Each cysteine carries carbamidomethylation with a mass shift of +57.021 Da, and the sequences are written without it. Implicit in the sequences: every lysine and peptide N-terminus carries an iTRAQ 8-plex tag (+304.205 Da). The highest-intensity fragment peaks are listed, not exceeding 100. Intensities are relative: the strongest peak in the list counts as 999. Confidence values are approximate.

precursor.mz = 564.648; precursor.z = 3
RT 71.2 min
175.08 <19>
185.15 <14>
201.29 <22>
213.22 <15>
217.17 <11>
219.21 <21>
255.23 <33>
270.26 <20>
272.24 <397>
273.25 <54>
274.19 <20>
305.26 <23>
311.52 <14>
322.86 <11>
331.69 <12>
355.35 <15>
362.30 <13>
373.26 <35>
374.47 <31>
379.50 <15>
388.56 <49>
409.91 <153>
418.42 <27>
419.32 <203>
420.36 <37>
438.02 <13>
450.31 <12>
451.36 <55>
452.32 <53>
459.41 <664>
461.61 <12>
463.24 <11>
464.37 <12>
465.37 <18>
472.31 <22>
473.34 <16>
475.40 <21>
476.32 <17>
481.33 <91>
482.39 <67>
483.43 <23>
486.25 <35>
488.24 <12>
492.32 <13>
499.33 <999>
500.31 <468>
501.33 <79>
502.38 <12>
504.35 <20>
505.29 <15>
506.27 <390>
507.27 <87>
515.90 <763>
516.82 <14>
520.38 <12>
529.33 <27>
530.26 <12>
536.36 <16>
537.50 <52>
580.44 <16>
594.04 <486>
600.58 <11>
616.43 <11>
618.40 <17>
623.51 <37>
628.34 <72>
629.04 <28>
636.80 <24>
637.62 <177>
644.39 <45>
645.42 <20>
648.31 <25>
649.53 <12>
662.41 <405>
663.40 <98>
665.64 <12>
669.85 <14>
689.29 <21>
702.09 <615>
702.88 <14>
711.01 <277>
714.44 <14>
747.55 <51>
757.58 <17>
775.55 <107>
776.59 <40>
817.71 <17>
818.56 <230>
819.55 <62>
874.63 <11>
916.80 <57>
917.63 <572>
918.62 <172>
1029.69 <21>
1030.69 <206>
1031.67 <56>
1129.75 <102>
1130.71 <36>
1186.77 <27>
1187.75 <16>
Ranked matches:
1. DLDVAVLVGSM[Oxidation]PR (99%)
PTMs: oxidation on M11
Elemental formula: C66[13C]7H126N19[15N]O23S
Intensity explained: 68%
Cleavages seen: 10 of 12
From protein: Malate dehydrogenase, cytoplasmic (Mdh1, O88989)
Location: 80-92
Observed mass: 1690.922 Da
Peak annotations:
  515.90 b7++
  459.41 b6++
  702.09 b11-H2O++
  917.63 b6
  594.04 b9++
  662.41 y6
  272.24 y2
  506.27 y4
  711.01 b11++
  818.56 b5
  1030.69 b7
  419.32 y3
  637.62 b10++
  918.62 b6 M+1
  409.91 b5++
  775.55 y7
  1129.75 b8
  663.40 y6 M+1
  507.27 y4 M+1
  819.55 b5 M+1
  1031.67 b7 M+1
  747.55 b4
  644.39 y6-H2O
  776.59 y7 M+1
  420.36 b1
  1130.71 b8 M+1
  255.23 y2-NH3
  1186.77 b9
  648.31 b3
  645.42 y6-H2O M+1
  1187.75 b9 M+1

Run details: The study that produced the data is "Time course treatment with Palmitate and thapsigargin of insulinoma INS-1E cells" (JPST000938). organism=Rattus rattus. Cleaved with trypsin. Instrument: LTQ Orbitrap Velos; fragmentation: CID. The fragment scans are low resolution (about ±0.5 m/z).